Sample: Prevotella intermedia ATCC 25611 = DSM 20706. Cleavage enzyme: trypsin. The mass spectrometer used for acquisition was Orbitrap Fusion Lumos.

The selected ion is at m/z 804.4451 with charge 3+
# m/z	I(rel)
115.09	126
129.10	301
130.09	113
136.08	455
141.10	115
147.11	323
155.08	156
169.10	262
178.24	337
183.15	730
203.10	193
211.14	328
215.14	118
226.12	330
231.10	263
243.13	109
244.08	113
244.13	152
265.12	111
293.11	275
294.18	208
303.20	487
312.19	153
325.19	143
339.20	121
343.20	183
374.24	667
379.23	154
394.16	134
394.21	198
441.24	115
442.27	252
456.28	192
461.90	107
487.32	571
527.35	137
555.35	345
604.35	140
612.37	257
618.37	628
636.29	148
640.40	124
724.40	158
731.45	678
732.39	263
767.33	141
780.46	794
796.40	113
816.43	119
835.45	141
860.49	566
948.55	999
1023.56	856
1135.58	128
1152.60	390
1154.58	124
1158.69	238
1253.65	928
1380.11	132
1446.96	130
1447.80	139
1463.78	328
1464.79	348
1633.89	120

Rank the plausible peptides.
DKVVIGPAPAPITEYELMIAGVK (high)

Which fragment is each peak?
- 147.11: y1
- 303.20: y3
- 374.24: y4
- 487.32: y5
- 618.37: y6
- 731.45: y7
- 860.49: y8
- 1023.56: y9
- 1152.60: y10
- 1253.65: y11
- 1463.78: y13
- 732.39: y13++
- 816.43: y15++
- 244.13: b2
- 343.20: b3
- 442.27: b4
- 555.35: b5
- 612.37: b6
- 780.46: b8
- 948.55: b10
- 1158.69: b12
- 129.10: y1-H2O
- 130.09: y1-NH3
- 1135.58: y10-NH3
- 226.12: b2-H2O
- 325.19: b3-H2O
- 527.35: a5
- 141.10: int. PA-CO
- 155.08: int. GP
- 169.10: int. PA
- 183.15: int. PI-CO
- 203.10: int. TE-CO
- 211.14: int. PI
- 215.14: int. IT
- 231.10: int. TE
- 243.13: int. EL
- 265.12: int. EY-CO
- 293.11: int. EY
- 294.18: int. PIT-H2O
- 312.19: int. PIT
- 339.20: int. IGPA
- 379.23: int. PAPI
- 394.16: int. TEY
- 441.24: int. PITE
- 136.08: imm Y
- 1464.79: y13 isotope

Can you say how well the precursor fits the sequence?
-1.9 ppm, based on a calculated m/z of 804.4467.

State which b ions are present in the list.
b2, b3, b4, b5, b6, b8, b10 and b12.